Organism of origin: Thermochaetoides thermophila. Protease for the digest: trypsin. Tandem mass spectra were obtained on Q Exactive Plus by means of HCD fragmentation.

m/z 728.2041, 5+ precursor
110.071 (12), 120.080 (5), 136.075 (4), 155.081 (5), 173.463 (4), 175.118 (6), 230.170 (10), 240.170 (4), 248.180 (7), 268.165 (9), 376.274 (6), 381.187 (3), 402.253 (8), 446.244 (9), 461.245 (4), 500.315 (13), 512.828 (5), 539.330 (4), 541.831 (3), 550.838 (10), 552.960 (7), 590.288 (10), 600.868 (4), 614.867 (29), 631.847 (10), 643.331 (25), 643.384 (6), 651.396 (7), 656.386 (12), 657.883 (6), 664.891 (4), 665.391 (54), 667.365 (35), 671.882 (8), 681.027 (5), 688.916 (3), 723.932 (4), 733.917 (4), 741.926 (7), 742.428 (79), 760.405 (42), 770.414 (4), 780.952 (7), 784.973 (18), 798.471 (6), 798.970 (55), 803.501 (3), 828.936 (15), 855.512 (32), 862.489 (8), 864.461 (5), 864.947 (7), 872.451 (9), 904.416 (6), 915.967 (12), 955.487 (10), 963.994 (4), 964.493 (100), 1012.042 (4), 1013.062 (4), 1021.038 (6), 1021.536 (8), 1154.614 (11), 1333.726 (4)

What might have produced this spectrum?
[TMT6plex]-TDK[TMT6plex]PVTQTPGLLPSSHWASLK[TMT6plex]DETANR
Est. probability: 99%
Lower-ranked matches: n/a

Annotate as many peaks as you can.
y15 2+ 964.49, b10 2+ 742.43, b11 2+ 798.97, b8 2+ 665.39, y11 2+ 760.41, y10 2+ 667.37, b12 2+ 855.51, b7 2+ 614.87, y15 3+ 643.33, y12 2+ 828.94, b5 2+ 500.32, y14 2+ 915.97, b8-H2O 2+ 656.39, Imm-H 110.07, y19 2+ 1154.61, y9 2+ 631.85, y15-H2O 2+ 955.49, y5 590.29, intact tag 230.17, b6 2+ 550.84, b2 446.24, y13 2+ 872.45, internal PGL 268.17, y16 2+ iso1 1021.54, b3 2+ 402.25, y12 3+ 552.96, y1 175.12, y16 2+ 1021.04, internal PG 155.08, y16 3+ 681.03, y4 461.25, y10 1333.73, b10-NH3 2+ 733.92, b3 803.50, b6-H2O 2+ 541.83

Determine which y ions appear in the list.
y1, y4, y5, y9, y10, y11, y12, y13, y14, y15, y16 and y19.

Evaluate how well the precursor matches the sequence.
The m/z should be 728.2049 in theory, so the error is -1.1 ppm.

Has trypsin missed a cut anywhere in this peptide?
Cleavage was missed after K21, for a total of 1.